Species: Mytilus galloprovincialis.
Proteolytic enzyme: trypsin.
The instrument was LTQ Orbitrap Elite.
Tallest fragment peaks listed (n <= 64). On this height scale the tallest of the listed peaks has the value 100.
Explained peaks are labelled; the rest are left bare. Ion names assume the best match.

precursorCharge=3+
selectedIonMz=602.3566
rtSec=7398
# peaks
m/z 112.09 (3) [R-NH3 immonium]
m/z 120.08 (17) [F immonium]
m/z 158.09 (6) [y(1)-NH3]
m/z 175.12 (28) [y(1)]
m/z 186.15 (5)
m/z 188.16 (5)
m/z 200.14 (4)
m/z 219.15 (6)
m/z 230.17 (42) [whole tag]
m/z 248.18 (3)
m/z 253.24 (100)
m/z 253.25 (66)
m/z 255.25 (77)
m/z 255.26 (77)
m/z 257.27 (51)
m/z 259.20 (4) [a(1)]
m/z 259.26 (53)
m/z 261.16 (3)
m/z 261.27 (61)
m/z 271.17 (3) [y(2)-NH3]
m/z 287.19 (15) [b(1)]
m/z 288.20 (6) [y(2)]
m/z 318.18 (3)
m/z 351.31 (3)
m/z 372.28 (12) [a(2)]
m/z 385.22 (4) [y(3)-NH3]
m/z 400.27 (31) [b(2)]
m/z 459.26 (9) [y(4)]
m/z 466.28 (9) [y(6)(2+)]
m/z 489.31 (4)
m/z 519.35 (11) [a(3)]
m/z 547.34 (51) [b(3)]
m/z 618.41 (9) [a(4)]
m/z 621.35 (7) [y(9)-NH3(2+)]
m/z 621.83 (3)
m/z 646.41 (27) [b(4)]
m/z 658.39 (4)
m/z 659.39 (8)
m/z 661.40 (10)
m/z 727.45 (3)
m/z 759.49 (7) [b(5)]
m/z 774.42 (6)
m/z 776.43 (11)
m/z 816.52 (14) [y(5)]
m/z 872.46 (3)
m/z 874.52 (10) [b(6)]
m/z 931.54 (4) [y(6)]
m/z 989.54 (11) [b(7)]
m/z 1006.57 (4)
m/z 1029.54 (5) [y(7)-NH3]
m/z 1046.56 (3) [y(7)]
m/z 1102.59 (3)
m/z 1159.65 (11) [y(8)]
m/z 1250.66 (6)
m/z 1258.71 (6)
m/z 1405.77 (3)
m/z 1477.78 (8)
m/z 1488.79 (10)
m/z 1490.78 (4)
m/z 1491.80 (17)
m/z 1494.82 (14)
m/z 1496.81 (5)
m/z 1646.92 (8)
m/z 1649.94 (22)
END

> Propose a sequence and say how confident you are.
(+229.16)-GLFVIDDK(+229.16)GNLR (high)

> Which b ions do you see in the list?
b1, b2, b3, b4, b5, b6 and b7.

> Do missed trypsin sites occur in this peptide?
No cut occurred after K8, so the count is 1.